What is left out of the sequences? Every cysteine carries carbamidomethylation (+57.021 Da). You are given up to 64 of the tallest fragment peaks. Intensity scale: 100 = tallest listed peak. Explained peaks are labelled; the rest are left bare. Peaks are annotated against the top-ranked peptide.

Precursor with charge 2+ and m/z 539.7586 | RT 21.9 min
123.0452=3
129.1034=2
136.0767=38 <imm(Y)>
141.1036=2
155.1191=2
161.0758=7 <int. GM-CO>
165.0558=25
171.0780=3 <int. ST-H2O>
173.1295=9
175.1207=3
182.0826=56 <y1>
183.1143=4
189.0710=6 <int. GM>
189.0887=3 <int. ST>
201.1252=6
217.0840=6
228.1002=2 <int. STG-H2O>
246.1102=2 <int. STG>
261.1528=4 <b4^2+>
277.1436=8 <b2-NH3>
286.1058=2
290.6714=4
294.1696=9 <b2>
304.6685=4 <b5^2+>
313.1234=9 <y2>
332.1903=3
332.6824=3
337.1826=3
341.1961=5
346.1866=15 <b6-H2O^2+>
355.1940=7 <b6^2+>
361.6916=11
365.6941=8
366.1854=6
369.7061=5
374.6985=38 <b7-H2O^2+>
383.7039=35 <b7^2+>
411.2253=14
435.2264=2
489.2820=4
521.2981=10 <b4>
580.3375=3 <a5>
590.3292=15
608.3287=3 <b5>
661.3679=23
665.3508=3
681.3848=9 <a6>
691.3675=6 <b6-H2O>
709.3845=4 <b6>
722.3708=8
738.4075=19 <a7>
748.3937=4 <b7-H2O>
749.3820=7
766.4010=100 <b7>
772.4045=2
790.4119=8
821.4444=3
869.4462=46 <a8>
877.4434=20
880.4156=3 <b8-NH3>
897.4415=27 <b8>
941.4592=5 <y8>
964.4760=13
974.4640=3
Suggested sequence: HRLNSTGMY
Confidence in the match: 99%
Competing matches: nothing close
Modifications: none
Formula: C45H71N15O14S
Calculated monoisotopic mass: 1077.5026 Da
Error: +0.1 ppm
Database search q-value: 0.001
Neutral mass: 1077.503 Da
Cleavage: one end was not made by the enzyme
Order not shown by the fragments: L3-N4

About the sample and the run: Digestion of the proteins employed trypsin. Mass spectrometer: Orbitrap Exploris 480. Fragmentation method: HCD.